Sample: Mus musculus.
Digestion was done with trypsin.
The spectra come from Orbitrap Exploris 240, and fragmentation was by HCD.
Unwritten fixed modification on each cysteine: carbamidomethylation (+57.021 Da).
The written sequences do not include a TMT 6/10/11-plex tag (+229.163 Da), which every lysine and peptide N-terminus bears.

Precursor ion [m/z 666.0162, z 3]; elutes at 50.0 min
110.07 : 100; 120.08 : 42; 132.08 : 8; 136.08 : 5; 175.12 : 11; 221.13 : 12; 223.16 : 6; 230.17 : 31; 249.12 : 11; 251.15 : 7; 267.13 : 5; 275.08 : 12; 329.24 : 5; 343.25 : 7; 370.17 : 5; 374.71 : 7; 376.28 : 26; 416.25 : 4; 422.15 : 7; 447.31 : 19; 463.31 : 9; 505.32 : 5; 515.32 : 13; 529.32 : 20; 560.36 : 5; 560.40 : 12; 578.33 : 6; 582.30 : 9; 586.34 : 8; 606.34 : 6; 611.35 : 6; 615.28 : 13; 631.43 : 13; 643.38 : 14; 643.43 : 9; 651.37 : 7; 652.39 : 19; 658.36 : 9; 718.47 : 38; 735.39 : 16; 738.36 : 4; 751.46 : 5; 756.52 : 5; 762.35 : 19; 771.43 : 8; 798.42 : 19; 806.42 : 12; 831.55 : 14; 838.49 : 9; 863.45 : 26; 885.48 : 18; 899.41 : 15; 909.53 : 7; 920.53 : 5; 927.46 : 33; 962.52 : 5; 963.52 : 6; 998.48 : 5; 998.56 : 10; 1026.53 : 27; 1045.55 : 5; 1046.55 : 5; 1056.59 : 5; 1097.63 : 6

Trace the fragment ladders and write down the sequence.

At charge 3+, a precursor m/z of 666.0162 gives a neutral mass of 1995.027 Da.

Reading from the C-terminal end, the y series starts at water plus a proton (19.018):
y1 175.12: +156.10 = R
y ion 615.28: +440.16 = a gap, left open
y ion 762.35: +147.07 = F
y ion 899.41: +137.06 = H
y ion 998.48: +99.07 = V
Gap from the last y ion to MH+: 997.55 = a gap, left open

With a proton (1.007) as the starting point, the b ladder from the N-terminus reads:
b1 416.25: +415.24 = W with the terminal +229.16
b2 515.32: +99.07 = V
b3 643.38: +128.06 = Q
b4 771.43: +128.05 = Q
b5 885.48: +114.05 = N
b6 998.56: +113.08 = L/I
b7 1097.63: +99.07 = V

Putting the steps together: WVQQNLVHF{440.16}R. This is not a full sequence. Mass does not tell L from I, so L stands for either.

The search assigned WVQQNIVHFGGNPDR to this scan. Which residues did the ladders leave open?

440.16 Da is GGNPD, whose residues add up to 440.166.
Whole peptide: calculated 1995.028 Da, measured 1995.027.

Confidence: high, 99%
Assigned peaks: imm(H) 110.07, imm(F) 120.08, y1 175.12, intact tag 230.17, y3-NH3 370.17, b1 416.25, b2 515.32, y6 615.28, b3 643.38, y7 762.35, b4 771.43, b5 885.48, y8 899.41, y9 998.48, b6 998.56, b7 1097.63
Likely co-fragmented peptide: LADGPDEVHLSAIAK (3+), giving y1 376.28, y2 447.31, b3 529.32, y3 560.40, b4 586.34, y4 631.43, y5 718.47, b6 798.42, y6 831.55, b7 927.46, b8 1026.53